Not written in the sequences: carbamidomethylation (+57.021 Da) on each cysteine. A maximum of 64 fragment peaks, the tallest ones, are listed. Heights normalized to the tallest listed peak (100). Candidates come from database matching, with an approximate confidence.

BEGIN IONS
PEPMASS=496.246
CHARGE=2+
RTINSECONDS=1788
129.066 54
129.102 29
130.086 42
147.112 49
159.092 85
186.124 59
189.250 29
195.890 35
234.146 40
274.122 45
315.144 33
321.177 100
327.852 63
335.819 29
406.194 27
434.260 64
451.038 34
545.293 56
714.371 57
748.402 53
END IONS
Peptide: AGDWQLSSK, 99%
Theoretical neutral mass: 990.4771 Da
Matched intensity: 61%
Bond coverage: 6 of 8
Annotated peaks: y3 at 321.177, imm W at 159.092, y4 at 434.260, y5-NH3 at 545.293, b2 at 129.066, y6 at 748.402, y1 at 147.112, y1-NH3 at 130.086, y2 at 234.146, internal WQ at 315.144, y1-H2O at 129.102

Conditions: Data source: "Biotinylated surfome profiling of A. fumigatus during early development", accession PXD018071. Species of origin: Aspergillus fumigatus CEA10. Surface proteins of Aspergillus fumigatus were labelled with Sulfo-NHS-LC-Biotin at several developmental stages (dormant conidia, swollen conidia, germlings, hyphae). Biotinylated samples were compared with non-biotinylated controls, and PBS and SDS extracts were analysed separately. Sample conditions: strain: CEA10; extract: SDS buffer extract. The proteins underwent trypsin digestion. For these measurements the instrument was Q Exactive HF.